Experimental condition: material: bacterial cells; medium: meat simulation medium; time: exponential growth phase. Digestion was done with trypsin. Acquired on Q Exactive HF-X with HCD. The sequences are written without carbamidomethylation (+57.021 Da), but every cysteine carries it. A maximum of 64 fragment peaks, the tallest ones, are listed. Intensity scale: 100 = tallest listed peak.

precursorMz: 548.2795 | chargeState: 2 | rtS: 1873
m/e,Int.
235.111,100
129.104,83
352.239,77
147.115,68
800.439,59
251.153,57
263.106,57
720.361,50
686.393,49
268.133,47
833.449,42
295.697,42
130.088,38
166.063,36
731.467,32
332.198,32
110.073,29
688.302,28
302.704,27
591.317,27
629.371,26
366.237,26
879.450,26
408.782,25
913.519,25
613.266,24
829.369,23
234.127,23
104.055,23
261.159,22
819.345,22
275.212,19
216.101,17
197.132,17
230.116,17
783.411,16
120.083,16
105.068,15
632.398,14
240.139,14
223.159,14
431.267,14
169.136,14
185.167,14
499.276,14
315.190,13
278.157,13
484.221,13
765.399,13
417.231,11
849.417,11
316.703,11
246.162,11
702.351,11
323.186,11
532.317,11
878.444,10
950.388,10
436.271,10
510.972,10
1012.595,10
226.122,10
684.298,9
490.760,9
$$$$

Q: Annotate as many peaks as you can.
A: Imm-F (120.083) | y1-H2O (129.104) | y1-NH3 (130.088) | y1 (147.115) | a2 (235.111) | b2 (263.106) | y2 (275.212) | y7++ (417.231) | y8++ (490.760) | y5 (591.317) | b6-H2O (688.302) | y6-H2O (702.351) | y6 (720.361) | y7 (833.449)

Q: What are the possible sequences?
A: DFLESNDKK
Reliability: 99%
Probably co-isolated: IHGKPVVINGPTVANK [z=3] - b2 (251.153) | y2 (261.159) | y3 (332.198) | y4 (431.267) | b4 (436.271) | y5 (532.317) | y6 (629.371) | b6 (632.398) | y7 (686.393) | b7 (731.467) | y8 (800.439) | y9 (913.519) | y10 (1012.595)